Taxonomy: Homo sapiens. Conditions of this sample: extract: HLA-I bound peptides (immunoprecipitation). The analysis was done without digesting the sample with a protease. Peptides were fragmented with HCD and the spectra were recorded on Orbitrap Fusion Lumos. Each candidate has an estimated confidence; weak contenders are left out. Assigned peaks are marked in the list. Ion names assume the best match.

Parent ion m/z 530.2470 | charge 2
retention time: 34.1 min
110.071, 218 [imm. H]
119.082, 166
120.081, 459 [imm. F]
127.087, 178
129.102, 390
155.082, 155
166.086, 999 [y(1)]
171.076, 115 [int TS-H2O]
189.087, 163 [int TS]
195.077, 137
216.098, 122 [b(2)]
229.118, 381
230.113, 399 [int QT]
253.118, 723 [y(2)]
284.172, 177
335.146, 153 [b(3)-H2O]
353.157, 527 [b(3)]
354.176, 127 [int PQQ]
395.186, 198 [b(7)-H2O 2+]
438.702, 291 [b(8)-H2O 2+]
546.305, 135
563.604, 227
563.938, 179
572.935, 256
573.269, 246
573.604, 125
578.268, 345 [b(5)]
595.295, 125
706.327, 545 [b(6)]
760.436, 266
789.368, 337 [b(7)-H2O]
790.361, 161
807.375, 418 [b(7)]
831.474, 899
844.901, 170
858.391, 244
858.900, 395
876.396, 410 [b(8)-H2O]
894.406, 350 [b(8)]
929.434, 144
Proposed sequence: SQHPQQTSF (confidence 0.99)
Elemental formula: C45H66N14O16 | Calculated monoisotopic mass: 1058.4781 Da | Error: +1.2 ppm | Intensity explained: 57% | Cleavages seen: 6 of 8 | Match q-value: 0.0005 | Protein's organism: Homo sapiens | Measured neutral mass: 1058.479 Da | Residues the ladder does not order: S1-Q2, P4-Q5